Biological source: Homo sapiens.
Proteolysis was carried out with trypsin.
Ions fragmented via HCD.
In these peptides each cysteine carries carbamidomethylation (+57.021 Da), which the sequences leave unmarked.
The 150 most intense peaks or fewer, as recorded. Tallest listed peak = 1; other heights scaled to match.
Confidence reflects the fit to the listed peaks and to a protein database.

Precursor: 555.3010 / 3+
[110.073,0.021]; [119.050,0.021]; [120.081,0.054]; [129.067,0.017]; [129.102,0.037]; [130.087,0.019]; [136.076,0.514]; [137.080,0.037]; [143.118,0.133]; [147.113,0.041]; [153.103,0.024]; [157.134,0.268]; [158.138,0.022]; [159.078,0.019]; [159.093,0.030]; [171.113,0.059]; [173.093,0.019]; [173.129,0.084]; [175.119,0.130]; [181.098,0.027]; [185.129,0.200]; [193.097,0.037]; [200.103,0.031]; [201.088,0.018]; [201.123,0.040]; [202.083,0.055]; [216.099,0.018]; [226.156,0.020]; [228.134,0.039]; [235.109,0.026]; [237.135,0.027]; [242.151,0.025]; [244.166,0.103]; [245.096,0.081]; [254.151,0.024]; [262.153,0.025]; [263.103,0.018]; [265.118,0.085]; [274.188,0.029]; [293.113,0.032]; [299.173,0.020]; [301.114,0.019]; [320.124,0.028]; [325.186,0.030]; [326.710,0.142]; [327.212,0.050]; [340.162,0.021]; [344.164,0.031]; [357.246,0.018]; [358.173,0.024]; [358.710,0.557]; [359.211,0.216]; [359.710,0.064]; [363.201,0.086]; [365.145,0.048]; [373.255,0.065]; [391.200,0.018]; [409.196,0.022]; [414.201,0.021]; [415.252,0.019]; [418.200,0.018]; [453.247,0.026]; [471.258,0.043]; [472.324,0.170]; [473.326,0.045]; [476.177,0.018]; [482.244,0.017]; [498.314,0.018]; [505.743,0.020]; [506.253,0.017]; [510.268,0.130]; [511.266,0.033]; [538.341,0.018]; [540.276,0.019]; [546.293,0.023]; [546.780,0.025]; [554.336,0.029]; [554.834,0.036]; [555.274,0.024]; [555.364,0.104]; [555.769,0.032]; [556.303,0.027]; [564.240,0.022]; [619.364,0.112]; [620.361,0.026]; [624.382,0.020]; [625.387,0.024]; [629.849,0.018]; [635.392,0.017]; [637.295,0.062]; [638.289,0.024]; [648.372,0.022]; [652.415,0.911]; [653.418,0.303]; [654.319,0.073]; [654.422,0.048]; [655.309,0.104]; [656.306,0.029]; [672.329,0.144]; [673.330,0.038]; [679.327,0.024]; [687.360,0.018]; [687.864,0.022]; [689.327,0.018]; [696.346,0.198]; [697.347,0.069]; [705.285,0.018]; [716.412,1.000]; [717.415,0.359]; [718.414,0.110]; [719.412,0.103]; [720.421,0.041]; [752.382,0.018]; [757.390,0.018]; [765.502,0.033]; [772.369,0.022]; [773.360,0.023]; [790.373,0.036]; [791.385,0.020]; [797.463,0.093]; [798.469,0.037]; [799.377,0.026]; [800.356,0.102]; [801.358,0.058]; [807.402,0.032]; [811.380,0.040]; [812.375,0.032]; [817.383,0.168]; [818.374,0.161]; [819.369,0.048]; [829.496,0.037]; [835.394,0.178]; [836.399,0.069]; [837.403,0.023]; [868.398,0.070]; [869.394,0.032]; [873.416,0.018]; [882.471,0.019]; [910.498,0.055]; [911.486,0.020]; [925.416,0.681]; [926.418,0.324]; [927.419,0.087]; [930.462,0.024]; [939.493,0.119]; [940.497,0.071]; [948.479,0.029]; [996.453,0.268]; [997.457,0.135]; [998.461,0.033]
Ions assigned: 175.119 y1 +R; 274.188 y2 +V; 373.255 y3 +V; 472.324 y4 +V; 619.364 y5 +M[+15.9949]; 716.412 y6 +P; 358.710 y6^2; 829.496 y7 +L; 415.252 y7^2; 171.113 b2 +LG; 471.258 b5 +TAQ; 672.329 b7 +SN; 835.394 b8 +Y; 948.479 b9 +L; 555.364 y5-CH4SO; 652.415 y6-CH4SO; 326.710 y6-CH4SO^2; 765.502 y7-CH4SO; 687.864 y12-H2O^2; 153.103 b2-H2O; 254.151 b3-H2O; 325.186 b4-H2O; 453.247 b5-H2O; 540.276 b6-H2O; 654.319 b7-H2O; 655.309 b7-NH3; 817.383 b8-H2O; 818.374 b8-NH3; 930.462 b9-H2O; 143.118 a2; 244.166 a3; 807.402 a8; 159.078 int(GT); 173.093 int(TA); 200.103 int(AQ); 202.083 int(SN); 216.099 int(QS); 245.096 int(PM[+15.9949]); 344.164 int(PM[+15.9949]V); 358.173 int(GTAQ); 365.145 int(SNY); 391.200 int(NYL); 136.076 imm(Y); 137.080 imm(Y)+i; 327.212 y6-CH4SO^2+i; 359.211 y6^2+i; 359.710 y6^2+2i; 473.326 y4+i; 653.418 y6-CH4SO+i; 654.422 y6-CH4SO+2i; 656.306 b7-NH3+i; 673.330 b7+i; 717.415 y6+i; 718.414 y6+2i; 719.412 y6+3i; 836.399 b8+i; 837.403 b8+2i
Suggested sequence: LGTAQSNYLPM[+15.9949]VVVR
Probability: 99%
Mods: oxidation on M11 | Precursor mass error: +2.9 ppm | Cleavages seen: 10 of 14 | Source protein: Peroxisomal acyl-coenzyme A oxidase 2 (ACOX2, Q99424) | Protein positions: 283-297 | Measured neutral mass: 1662.881 Da | Stretches of unproven order: L1-G2, T3-Q5, S6-N7